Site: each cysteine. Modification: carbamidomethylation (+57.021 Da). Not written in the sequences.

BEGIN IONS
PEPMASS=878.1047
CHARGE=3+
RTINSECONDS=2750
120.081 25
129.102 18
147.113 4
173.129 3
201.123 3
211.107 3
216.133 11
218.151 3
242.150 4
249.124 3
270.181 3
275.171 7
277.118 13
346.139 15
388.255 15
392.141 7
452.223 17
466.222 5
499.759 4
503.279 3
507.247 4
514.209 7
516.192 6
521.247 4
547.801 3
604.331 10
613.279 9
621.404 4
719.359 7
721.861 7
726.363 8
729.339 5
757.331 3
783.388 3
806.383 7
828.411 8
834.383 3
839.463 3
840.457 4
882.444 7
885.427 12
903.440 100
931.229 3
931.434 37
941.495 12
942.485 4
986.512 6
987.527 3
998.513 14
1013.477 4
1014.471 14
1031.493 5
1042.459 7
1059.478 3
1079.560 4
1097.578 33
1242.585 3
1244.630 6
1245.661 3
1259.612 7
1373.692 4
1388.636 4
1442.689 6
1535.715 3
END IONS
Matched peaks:
| m/z | ion |
|---|---|
| 147.11 | y1 |
| 218.15 | y2 |
| 275.17 | y3 |
| 388.26 | y4 |
| 503.28 | y5 |
| 604.33 | y6 |
| 719.36 | y7 |
| 806.38 | y8 |
| 903.44 | y9 |
| 452.22 | y9^2 |
| 1031.49 | y10 |
| 1259.61 | y12 |
| 1388.64 | y13 |
| 1535.72 | y14 |
| 216.13 | b2 |
| 729.34 | b7 |
| 828.41 | b8 |
| 941.50 | b9 |
| 998.51 | b10 |
| 499.76 | b10^2 |
| 1097.58 | b11 |
| 1244.63 | b12 |
| 1373.69 | b13 |
| 129.10 | y1-H2O |
| 201.12 | y2-NH3 |
| 885.43 | y9-H2O |
| 1013.48 | y10-H2O |
| 1014.47 | y10-NH3 |
| 507.25 | y10-H2O^2 |
| 1242.59 | y12-NH3 |
| 1079.56 | b11-H2O |
| 242.15 | int LQ |
| 249.12 | int FE-CO |
| 270.18 | int VIG |
| 277.12 | int FE |
| 392.14 | int FES[+27.9949] |
| 514.21 | int PETGE |
| 516.19 | int PSDTD |
| 613.28 | int PETGEV |
| 120.08 | F immonium |
Proposed peptide: SKPETGEVIGVFES[+27.9949]LQPSDTDLGAK (0.85)
Molecular formula: C114H182N28O43
Error: +0.3 ppm
Explained intensity: 74%
Neutral mass: 2631.292 Da
Residues whose order the peaks leave open: S1-K2, P3-E7, S14-L15

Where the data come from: Organism of origin: Arabidopsis thaliana. The sample: strain: Col-0; genotype: wild type; material: thylakoid grana fraction. The sample was digested using trypsin. Instrument and fragmentation method: Q Exactive, HCD.